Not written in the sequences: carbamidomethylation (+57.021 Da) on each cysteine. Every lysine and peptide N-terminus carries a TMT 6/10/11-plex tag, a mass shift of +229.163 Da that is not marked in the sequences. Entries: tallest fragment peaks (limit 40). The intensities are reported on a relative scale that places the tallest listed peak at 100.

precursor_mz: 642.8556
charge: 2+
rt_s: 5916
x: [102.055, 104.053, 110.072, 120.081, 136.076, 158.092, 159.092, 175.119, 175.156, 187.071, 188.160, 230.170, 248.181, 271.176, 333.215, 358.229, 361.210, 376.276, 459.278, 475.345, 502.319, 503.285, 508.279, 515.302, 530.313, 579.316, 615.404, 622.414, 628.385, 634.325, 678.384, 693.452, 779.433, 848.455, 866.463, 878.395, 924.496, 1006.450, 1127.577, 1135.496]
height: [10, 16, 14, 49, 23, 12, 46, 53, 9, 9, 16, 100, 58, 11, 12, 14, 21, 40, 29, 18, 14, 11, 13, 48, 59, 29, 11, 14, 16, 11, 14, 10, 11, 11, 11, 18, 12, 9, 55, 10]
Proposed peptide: MFAVTSMLR (99%)
Modified residues: only the fixed ones | Chemical formula: C54[13C]4H98N13[15N]O14S2 | Monoisotopic mass: 1283.6933 Da | Intensity explained: 40% | Bonds covered: 7 of 8 | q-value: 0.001
Fragment annotation:
| m/z | ion |
|---|---|
| 230.170 | tag ion |
| 175.119 | y1+ |
| 120.081 | imm F |
| 579.316 | b3+ |
| 361.210 | b1+ |
| 104.053 | imm M |
| 678.384 | b4+ |
| 508.279 | b2+ |
| 158.092 | y1-NH3+ |
| 333.215 | a1+ |
| 924.496 | y8+ |
| 848.455 | b6-H2O+ |
| 271.176 | y2-NH3+ |
| 866.463 | b6+ |
| 779.433 | b5+ |

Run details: The biological material was derived from Canis lupus familiaris. Conditions of this sample: material: blood plasma. The peptides come from proteins digested with trypsin. Analysis was carried out on Q Exactive Plus.